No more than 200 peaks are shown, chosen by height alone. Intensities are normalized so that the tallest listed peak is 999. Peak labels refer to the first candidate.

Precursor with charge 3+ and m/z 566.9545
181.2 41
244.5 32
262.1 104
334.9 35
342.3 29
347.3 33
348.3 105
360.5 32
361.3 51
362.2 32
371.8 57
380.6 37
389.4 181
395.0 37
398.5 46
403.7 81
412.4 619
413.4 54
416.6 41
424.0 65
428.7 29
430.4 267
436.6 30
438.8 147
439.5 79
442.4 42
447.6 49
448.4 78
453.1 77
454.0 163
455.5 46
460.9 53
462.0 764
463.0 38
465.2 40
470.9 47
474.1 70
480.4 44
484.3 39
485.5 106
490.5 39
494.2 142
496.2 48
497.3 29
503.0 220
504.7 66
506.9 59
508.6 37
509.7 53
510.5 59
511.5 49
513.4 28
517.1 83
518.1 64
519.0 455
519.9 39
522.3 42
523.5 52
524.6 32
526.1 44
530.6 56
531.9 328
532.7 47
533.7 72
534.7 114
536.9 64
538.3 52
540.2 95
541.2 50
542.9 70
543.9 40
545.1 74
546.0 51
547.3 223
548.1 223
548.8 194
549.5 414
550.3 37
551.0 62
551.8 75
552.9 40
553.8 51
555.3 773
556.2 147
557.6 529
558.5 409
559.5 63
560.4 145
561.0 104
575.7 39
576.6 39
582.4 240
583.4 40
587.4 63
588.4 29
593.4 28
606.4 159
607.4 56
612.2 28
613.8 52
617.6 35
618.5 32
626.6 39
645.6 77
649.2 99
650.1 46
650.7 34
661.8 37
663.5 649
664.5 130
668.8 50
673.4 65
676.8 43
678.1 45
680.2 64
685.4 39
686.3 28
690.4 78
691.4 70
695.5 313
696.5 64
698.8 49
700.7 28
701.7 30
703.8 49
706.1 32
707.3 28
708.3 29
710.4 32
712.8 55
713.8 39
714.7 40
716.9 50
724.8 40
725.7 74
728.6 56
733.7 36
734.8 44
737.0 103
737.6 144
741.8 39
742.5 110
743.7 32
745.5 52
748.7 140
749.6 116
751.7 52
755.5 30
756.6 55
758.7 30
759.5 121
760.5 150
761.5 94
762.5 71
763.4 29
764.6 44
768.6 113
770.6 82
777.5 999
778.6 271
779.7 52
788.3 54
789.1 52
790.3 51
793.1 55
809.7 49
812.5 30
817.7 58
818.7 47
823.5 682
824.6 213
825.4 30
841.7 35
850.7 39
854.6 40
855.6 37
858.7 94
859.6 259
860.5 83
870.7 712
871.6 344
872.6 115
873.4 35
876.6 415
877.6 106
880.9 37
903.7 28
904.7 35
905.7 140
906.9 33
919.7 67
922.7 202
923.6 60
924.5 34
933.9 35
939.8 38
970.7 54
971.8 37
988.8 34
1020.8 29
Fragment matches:
m/z 448.4: y4
m/z 549.5: y5 +T
m/z 606.4: y6 +G
m/z 663.5: y7 +G
m/z 777.5: y8 +N
m/z 389.4: y8++
m/z 876.6: y9 +V
m/z 438.8: y9++
m/z 503.0: y10++ +Q
m/z 582.4: b5
m/z 695.5: b6 +I
m/z 348.3: b6++
m/z 823.5: b7 +Q
m/z 412.4: b7++
m/z 922.7: b8 +V
m/z 462.0: b8++
m/z 519.0: b9++ +N
m/z 547.3: b10++ +G
m/z 759.5: y8-H2O
m/z 760.5: y8-NH3
m/z 550.3: y5 isotope
m/z 583.4: b5 isotope
m/z 607.4: y6 isotope
m/z 664.5: y7 isotope
m/z 696.5: b6 isotope
m/z 761.5: y8-NH3 isotope
m/z 778.6: y8 isotope
m/z 824.6: b7 isotope
m/z 877.6: y9 isotope
m/z 923.6: b8 isotope
Call: AHLMEIQVNGGTTAEK (almost certain)
Monoisotopic mass: 1697.8407 Da
Matched intensity: 39%
Bond coverage: 8 of 15
Measured neutral mass: 1697.842 Da
Order not fixed by the main ion series: A1-E5, T13-K16

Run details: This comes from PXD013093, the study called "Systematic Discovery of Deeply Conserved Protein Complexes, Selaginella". Species of origin: Selaginella moellendorffii. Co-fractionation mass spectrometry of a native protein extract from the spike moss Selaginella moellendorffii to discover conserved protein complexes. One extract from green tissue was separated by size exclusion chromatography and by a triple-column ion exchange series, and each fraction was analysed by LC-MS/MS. The sample: run type: fraction series; material: green tissue; extract: native protein extract, size exclusion chromatography; fraction: SEC fraction 06. Proteins were proteolysed with trypsin. The spectra were recorded on Orbitrap Fusion Lumos. MS2 resolution: low (0.5 m/z tolerance).